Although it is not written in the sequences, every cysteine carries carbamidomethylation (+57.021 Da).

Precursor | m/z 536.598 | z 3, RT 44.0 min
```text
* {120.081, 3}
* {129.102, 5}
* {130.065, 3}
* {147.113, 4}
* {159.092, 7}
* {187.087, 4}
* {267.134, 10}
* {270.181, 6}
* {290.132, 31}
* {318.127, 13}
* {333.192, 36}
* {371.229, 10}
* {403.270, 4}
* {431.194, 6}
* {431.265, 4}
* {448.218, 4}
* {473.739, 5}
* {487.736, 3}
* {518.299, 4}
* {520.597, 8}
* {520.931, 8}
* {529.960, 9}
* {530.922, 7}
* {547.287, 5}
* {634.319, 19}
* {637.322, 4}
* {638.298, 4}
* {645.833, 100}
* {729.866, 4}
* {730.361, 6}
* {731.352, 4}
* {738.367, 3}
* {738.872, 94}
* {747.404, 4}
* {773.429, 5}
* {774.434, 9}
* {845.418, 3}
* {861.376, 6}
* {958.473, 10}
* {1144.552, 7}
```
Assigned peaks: [(147.113, "y1 +K"), (333.192, "y2 +W"), (448.218, "y3 +D"), (547.287, "y4 +V"), (634.319, "y5 +S"), (747.404, "y6 +L"), (645.833, "y10++"), (738.872, "y11++ +W"), (318.127, "b2 +MW"), (861.376, "b6"), (431.194, "b6++"), (487.736, "b7++ +L"), (638.298, "b10++ +SVD"), (129.102, "y1-H2O"), (637.322, "y10-NH3++"), (729.866, "y11-H2O++"), (730.361, "y11-NH3++"), (290.132, "a2"), (530.922, "prec-NH3+++"), (159.092, "W immonium")]
Plausible peptides:
1. MWSRWNLSVDWK (99%)
PTMs: none
Share of listed intensity explained: 76%
Bond coverage: 8 of 11
Observed mass: 1606.772 Da
Residues the ladder does not order: S3-N6

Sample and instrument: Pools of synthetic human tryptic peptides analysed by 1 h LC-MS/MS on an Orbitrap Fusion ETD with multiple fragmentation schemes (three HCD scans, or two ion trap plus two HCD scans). Sample conditions: run type: standard. Fragmentation used: HCD. The sample consists of synthetic peptides.